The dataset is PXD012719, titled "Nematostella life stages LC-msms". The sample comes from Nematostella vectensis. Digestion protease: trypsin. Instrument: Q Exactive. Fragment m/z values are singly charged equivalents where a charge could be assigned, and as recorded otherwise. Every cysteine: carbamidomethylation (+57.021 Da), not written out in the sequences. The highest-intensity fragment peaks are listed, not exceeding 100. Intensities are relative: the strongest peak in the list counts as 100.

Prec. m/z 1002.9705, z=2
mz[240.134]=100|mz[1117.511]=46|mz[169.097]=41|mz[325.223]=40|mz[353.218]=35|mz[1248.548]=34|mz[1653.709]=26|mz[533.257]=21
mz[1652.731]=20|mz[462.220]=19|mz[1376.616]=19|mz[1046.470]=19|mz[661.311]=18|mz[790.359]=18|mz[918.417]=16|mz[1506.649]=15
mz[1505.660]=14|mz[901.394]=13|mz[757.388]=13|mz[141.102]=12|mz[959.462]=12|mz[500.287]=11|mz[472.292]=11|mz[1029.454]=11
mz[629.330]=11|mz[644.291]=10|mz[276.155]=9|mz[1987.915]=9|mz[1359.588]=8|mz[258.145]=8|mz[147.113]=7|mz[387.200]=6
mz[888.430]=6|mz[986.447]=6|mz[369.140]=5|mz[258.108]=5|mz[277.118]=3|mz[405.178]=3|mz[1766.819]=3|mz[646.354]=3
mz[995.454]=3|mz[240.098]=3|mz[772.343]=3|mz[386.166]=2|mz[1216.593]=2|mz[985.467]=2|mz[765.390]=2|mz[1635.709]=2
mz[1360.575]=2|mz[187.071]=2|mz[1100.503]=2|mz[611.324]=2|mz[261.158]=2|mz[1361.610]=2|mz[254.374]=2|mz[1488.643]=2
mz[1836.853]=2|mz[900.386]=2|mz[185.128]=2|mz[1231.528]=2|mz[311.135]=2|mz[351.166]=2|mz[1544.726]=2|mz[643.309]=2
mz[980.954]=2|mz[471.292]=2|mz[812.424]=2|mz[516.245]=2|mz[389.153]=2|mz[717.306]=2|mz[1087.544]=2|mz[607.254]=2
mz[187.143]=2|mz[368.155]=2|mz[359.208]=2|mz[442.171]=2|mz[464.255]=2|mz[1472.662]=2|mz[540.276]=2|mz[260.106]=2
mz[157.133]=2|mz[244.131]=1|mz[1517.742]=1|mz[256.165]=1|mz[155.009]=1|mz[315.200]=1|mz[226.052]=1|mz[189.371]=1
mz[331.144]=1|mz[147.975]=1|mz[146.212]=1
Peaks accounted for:
141.102 a2
147.113 y1
157.133 int(AI-CO)
169.097 b2
185.128 int(AI)
187.071 int(GE)
240.098 int(EQ-H2O)
240.134 b3
256.165 int(AAI)
258.108 int(EQ)
258.145 y2-H2O
260.106 int(QM)
261.158 int(IF)
276.155 y2
277.118 int(FE)
325.223 a4
331.144 int(QMA)
353.218 b4
368.155 int(QQE-H2O)
386.166 int(QQE)
405.178 int(FEQ)
462.220 y4
472.292 a5
500.287 b5
533.257 y5
611.324 b6-H2O
629.330 b6
643.309 y6-H2O
644.291 y6-NH3
661.311 y6
757.388 b7
772.343 y7-H2O
790.359 y7
888.430 b8
901.394 y8-NH3
918.417 y8
959.462 b9
1029.454 y9-NH3
1046.470 y9
1117.511 y10
1231.528 y11-NH3
1248.548 y11
1359.588 y12-NH3
1376.616 y12
1505.660 y13
1635.709 y14-NH3
1652.731 y14
1836.853 y16
Possible sequences: {"PAAIFEQMAQQEQAGEEK": 0.99}
Error: +0.3 ppm
Matched intensity: 82%
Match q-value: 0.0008
Taxon: Nematostella vectensis
Precursor neutral mass: 2003.926 Da
Order not shown by the fragments: P1-A2, G15-E16